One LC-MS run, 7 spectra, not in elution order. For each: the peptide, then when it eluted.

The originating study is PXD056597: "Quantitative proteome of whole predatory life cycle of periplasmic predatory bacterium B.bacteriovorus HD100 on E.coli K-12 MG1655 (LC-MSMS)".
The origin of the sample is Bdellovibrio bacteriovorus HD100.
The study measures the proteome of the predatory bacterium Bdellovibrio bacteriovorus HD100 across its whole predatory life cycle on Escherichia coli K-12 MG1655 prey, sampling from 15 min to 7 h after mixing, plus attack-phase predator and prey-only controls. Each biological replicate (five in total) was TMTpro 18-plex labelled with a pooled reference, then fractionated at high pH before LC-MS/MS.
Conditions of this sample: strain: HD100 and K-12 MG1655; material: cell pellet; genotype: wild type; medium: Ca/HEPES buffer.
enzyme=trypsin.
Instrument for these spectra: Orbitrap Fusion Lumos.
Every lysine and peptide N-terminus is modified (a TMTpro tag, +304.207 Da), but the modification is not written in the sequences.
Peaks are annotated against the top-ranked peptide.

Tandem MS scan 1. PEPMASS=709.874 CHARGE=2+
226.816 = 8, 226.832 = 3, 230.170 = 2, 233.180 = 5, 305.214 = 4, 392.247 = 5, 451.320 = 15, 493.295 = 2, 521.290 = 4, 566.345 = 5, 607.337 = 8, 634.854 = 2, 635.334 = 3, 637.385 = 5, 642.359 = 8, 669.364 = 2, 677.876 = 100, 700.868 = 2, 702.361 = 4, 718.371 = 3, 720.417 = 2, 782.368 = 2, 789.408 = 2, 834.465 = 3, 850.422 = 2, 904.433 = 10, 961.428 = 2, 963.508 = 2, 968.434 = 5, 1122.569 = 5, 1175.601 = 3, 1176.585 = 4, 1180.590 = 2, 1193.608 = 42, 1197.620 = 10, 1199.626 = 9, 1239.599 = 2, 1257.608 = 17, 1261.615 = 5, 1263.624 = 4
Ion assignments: y1 451.320, y2 566.345, y3 637.385, b1 392.247, b2 521.290, b3 635.334, b4 782.368, b6 968.434, y4-CH4SO 720.417, y5-CH4SO 834.465, y6-CH4SO 963.508, b4-CH4SO 718.371, b5-CH4SO 789.408, b6-CH4SO 904.433, a2 493.295, a3 607.337, prec-CH4SO(2+) 677.876, prec-H2O(2+) 700.868, cleaved tag 305.214
Best match: SENM[+15.9949]ADK
Match confidence: 99%
Eluted at 29.8 min

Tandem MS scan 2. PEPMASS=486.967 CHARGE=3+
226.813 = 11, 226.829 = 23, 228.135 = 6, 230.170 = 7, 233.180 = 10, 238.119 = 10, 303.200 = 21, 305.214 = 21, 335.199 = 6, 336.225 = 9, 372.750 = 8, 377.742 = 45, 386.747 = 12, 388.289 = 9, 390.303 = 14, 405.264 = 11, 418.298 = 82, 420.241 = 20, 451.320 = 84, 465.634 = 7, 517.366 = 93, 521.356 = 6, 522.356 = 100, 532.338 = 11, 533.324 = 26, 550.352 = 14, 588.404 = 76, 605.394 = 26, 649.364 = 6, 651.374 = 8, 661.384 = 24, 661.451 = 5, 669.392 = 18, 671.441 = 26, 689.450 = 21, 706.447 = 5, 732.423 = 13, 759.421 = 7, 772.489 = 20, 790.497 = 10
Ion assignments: y1 451.320, y2 522.356, y3 669.392, y3(2+) 335.199, b1 418.298, b2 517.366, b3 588.404, b4 689.450, b5 790.497, y3-CH4SO 605.394, y3-CH4SO(2+) 303.200, b4-H2O 671.441, b5-H2O 772.489, a1 390.303, prec-CH4SO(3+) 465.634, cleaved tag 305.214
Best match: LVATTM[+15.9949]AK
Match confidence: 99%
Eluted at 52.9 min

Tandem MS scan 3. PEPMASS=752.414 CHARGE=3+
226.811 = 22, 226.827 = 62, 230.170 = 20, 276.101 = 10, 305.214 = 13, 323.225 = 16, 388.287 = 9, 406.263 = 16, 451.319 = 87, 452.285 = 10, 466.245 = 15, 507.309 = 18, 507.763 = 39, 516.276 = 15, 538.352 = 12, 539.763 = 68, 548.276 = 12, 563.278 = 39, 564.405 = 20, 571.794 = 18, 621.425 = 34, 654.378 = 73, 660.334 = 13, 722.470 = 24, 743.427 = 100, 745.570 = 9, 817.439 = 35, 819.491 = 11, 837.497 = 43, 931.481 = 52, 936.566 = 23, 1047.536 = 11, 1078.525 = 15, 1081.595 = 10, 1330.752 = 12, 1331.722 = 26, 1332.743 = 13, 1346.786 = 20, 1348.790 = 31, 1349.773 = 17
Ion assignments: y1 451.319, y2 564.405, y3 621.425, y4 722.470, y5 837.497, y6 936.566, b1 406.263, b2 507.309, b3 654.378, b4 817.439, b5 931.481, b6 1078.525, y5-H2O 819.491, int(M[+15.9949]Q) 276.101, cleaved tag 305.214
Best match: TTFYNM[+15.9949]QLVDTGLK
Match confidence: 99%
Eluted at 74.1 min

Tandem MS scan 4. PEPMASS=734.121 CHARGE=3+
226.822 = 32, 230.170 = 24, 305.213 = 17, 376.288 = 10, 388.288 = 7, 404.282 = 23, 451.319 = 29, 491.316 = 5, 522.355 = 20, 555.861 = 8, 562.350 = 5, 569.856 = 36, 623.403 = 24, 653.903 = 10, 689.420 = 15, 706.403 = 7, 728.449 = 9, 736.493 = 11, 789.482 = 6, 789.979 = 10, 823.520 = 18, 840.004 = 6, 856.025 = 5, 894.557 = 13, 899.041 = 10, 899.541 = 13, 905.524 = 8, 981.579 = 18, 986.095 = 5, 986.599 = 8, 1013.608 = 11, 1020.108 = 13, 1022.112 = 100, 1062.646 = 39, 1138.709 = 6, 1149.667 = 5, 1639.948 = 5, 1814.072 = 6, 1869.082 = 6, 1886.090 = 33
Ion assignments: y1 451.319, y2 522.355, y3 623.403, y4 736.493, y5 823.520, y6 894.557, y8 1062.646, y12(2+) 899.041, b1 404.282, b2 491.316, b4 706.403, b5 1138.709, b5(2+) 569.856, b7(2+) 653.903, b8(2+) 689.420, b10(2+) 789.482, b11(2+) 840.004, a1 376.288, prec-NH3(3+) 728.449, cleaved tag 305.213, b10(2+)+i 789.979, y12(2+)+i 899.541
Best match: VSNTKPAASLTAK
Match confidence: 99%
Eluted at 53.3 min

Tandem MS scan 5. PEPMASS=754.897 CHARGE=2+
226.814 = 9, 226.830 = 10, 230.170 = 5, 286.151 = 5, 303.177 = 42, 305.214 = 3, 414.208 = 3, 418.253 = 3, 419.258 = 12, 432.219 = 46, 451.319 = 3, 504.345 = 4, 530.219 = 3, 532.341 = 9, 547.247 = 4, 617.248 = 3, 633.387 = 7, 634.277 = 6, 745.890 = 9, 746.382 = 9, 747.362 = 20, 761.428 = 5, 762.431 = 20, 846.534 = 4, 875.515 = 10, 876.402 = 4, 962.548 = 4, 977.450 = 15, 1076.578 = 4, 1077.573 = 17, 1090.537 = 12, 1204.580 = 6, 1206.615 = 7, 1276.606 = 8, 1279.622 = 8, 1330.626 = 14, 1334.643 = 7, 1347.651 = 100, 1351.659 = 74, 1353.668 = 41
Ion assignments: y2 303.177, y3 432.219, y4 547.247, y5 634.277, y6 747.362, y7 876.402, y8 977.450, y9 1090.537, b1 419.258, b2 532.341, b3 633.387, b4 762.431, b5 875.515, b6 962.548, b7 1077.573, b8 1206.615, y2-NH3 286.151, y3-H2O 414.208, y4-NH3 530.219, y5-NH3 617.248, a2 504.345, prec-H2O(2+) 745.890, prec-NH3(2+) 746.382, cleaved tag 305.214
Best match: NITELSDEQR
Match confidence: 99%
Eluted at 48.7 min

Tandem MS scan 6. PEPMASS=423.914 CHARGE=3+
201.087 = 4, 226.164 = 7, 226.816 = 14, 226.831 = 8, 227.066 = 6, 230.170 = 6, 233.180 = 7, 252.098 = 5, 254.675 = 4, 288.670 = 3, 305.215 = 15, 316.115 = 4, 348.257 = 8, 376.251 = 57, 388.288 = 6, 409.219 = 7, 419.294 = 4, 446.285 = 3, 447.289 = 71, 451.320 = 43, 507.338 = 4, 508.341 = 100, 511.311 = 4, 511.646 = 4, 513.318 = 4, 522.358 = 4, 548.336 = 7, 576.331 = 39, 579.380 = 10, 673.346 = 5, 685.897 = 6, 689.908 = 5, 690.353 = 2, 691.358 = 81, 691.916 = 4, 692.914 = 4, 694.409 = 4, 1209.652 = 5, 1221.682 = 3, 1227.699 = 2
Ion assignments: y1 451.320, y1(2+) 226.164, y2 508.341, y2(2+) 254.675, y3 579.380, y4 694.409, b1 376.251, b2 447.289, b3 576.331, b4 691.358, b4-H2O 673.346, a1 348.257, a2 419.294, a3 548.336, int(AE) 201.087, int(AED) 316.115, cleaved tag 305.215
Best match: AAEDAGK
Match confidence: 99%
Eluted at 33.9 min

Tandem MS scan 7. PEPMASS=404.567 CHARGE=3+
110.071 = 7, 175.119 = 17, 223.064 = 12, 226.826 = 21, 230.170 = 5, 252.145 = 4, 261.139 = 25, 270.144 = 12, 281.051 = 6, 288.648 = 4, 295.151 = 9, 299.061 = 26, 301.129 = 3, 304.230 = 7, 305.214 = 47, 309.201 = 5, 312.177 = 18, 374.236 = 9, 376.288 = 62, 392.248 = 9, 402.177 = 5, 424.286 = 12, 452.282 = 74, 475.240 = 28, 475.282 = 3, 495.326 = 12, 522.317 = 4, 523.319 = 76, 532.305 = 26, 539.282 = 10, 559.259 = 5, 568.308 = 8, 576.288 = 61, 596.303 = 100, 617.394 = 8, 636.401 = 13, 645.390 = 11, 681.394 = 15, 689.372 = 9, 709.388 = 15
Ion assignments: y1 175.119, y2 312.177, y3 475.240, y4 576.288, y4(2+) 288.648, y5 689.372, b1 452.282, b2 523.319, b3 636.401, y2-NH3 295.151, y4-NH3 559.259, a1 424.286, a2 495.326, int(YH) 301.129, int(TYH) 402.177, immonium H 110.071, cleaved tag 305.214
Best match: FAITYHR
Match confidence: 99%
Eluted at 53.1 min